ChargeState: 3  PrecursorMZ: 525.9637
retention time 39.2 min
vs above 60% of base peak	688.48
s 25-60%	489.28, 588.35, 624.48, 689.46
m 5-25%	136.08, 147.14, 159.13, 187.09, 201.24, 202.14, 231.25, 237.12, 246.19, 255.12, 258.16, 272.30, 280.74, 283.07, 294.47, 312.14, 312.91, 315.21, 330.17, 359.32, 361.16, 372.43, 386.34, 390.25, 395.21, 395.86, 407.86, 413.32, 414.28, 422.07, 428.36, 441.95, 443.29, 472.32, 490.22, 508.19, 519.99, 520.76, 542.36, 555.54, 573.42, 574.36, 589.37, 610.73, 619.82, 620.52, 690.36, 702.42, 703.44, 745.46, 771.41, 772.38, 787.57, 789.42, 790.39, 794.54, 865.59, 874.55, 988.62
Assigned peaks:
147.14 → y1
246.19 → y2
359.32 → y3
390.25 → b3
395.21 → b7 2+
472.32 → y4
489.28 → b4
490.22 → b4 13C
519.99 → parent-H2O 3+
573.42 → y5
574.36 → y5 13C
588.35 → b5
589.37 → b5 13C
688.48 → y6
689.46 → y6 13C
702.42 → b6
771.41 → b7-H2O
787.57 → y7
789.42 → b7
790.39 → b7 13C
874.55 → y8
988.62 → y9
Leading candidate: KNM[Oxidation]VVNSVDTLLVK (high, 99%)
Modifications: oxidation on M3 | Elemental formula: C68H122N18O22S | Monoisotopic mass: 1574.8702 Da | Mass error: -0.6 ppm | Explained intensity: 45% | Backbone bonds with an ion: 11 of 13 | Neutral mass: 1574.869 Da

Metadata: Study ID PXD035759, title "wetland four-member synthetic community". Cell pellets lysed in SDS/DTT buffer at 60 °C, TCA/acetone precipitation, filter-aided sample preparation with Trypsin/LysC digestion; 2D-LC-MS/MS, label-free, on an Orbitrap instrument. Sample conditions: organism: Ruminiclostridium cellulolyticum + Desulfovibrio vulgaris + Methanospirillum hungatei + Methanosaeta concilii; strain: H10 + Hildenborough + JF-1 + GP6; material: cells (quad-culture cell pellet); medium: modified VM medium with 10 g/L cellulose. The peptides result from digestion with trypsin. Fragmentation: HCD; instrument: LTQ Orbitrap Elite. Expect fragment mass errors of up to 0.5 m/z.